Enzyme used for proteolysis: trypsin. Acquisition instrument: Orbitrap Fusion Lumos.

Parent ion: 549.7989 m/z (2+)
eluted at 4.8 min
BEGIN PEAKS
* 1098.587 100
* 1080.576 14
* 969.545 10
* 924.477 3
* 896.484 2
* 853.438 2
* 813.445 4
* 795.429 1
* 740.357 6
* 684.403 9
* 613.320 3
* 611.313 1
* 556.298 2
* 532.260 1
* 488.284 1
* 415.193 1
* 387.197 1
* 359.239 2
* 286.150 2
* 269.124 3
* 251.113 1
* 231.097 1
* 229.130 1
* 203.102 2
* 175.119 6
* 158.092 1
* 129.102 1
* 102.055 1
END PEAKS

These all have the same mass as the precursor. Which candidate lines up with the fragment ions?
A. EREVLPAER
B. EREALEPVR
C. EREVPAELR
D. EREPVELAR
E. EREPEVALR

D, which is EREPVELAR.

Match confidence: near certain, 99%
Peak assignments:
| m/z | ion |
|---|---|
| 102.055 | a1 |
| 158.092 | y1-NH3 |
| 175.119 | y1 |
| 229.130 | y2-NH3 |
| 269.124 | b2-NH3 |
| 286.150 | b2 |
| 359.239 | y3 |
| 387.197 | a3 |
| 415.193 | b3 |
| 488.284 | y4 |
| 611.313 | b5 |
| 684.403 | y6 |
| 740.357 | b6 |
| 795.429 | y7-H2O |
| 813.445 | y7 |
| 853.438 | b7 |
| 896.484 | a8 |
| 924.477 | b8 |
| 969.545 | y8 |
| 1098.587 | parent |